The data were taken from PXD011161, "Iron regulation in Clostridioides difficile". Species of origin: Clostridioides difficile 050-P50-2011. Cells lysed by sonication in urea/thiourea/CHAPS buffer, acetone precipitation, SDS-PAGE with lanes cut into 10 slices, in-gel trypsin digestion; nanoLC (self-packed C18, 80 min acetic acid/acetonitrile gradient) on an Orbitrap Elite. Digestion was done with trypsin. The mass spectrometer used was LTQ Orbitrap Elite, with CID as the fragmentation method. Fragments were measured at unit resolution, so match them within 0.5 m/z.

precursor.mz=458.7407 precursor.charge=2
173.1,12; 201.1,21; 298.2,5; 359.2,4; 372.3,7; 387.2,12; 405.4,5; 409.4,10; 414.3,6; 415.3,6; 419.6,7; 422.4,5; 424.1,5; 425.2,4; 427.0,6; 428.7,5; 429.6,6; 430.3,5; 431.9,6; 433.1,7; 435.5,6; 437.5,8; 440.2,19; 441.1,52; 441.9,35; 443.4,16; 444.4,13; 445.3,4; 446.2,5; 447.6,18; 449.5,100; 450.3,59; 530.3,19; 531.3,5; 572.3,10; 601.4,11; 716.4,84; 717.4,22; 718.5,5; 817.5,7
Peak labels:
* 173.1 = a(2)
* 201.1 = b(2)
* 298.2 = b(3)-H2O
* 372.3 = y(3)
* 387.2 = b(4)
* 409.4 = y(8) 2+
* 443.4 = y(4)
* 446.2 = a(5)
* 449.5 = precursor-H2O 2+
* 530.3 = y(5)
* 531.3 = y(5) isotope
* 601.4 = y(6)
* 716.4 = y(7)
* 717.4 = y(7) isotope
* 817.5 = y(8)
Match: VTDASAPQK, 0.99
Mods: none | Calculated monoisotopic mass: 915.4662 Da | Precursor error: +0.7 ppm | Explained intensity: 53% | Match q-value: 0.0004 | Protein: Small ribosomal subunit protein uS12 (rpsL, Q18CF2) | Residues whose order the peaks leave open: P7-K9